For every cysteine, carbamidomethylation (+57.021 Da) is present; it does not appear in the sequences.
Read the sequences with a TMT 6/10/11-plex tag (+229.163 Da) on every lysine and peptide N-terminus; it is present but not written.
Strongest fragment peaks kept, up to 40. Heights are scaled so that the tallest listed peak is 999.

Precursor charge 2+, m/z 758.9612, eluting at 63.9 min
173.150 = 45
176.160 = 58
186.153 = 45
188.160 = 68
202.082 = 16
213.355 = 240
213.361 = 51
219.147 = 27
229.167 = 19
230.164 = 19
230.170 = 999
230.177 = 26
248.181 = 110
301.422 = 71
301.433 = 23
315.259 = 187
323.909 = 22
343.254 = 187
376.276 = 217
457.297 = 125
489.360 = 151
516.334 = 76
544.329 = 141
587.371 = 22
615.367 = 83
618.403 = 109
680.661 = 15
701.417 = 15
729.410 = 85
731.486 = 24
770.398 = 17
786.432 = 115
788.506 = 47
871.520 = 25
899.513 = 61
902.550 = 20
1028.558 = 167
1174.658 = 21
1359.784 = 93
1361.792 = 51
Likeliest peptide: INSANGLEIK
Assignment confidence: firm, 99%
Modified residues: only the fixed ones; Chemical formula: C61[13C]8H119N15[15N]2O20; Calculated mass: 1515.9026 Da; Precursor error: +3.4 ppm; Bonds covered: 9 of 9; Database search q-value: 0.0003; Taxon: Mus musculus; Order not shown by the fragments: none
Fragment assignments:
173.150 = 45 <?>
176.160 = 58 <?>
186.153 = 45 <?>
188.160 = 68 <?>
202.082 = 16 <NS internal>
213.355 = 240 <?>
213.361 = 51 <?>
219.147 = 27 <?>
229.167 = 19 <?>
230.164 = 19 <?>
230.170 = 999 <tag ion>
230.177 = 26 <?>
248.181 = 110 <?>
301.422 = 71 <?>
301.433 = 23 <?>
315.259 = 187 <a1>
323.909 = 22 <?>
343.254 = 187 <b1>
376.276 = 217 <y1>
457.297 = 125 <b2>
489.360 = 151 <y2>
516.334 = 76 <a3>
544.329 = 141 <b3>
587.371 = 22 <a4>
615.367 = 83 <b4>
618.403 = 109 <y3>
680.661 = 15 <?>
701.417 = 15 <a5>
729.410 = 85 <b5>
731.486 = 24 <y4>
770.398 = 17 <?>
786.432 = 115 <b6>
788.506 = 47 <y5>
871.520 = 25 <a7>
899.513 = 61 <b7>
902.550 = 20 <y6>
1028.558 = 167 <b8>
1174.658 = 21 <y9>
1359.784 = 93 <?>
1361.792 = 51 <?>

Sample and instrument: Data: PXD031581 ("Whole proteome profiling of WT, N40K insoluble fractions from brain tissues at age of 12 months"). Biological source: Mus musculus. The digestion used trypsin. Acquisition: HCD on Q Exactive HF.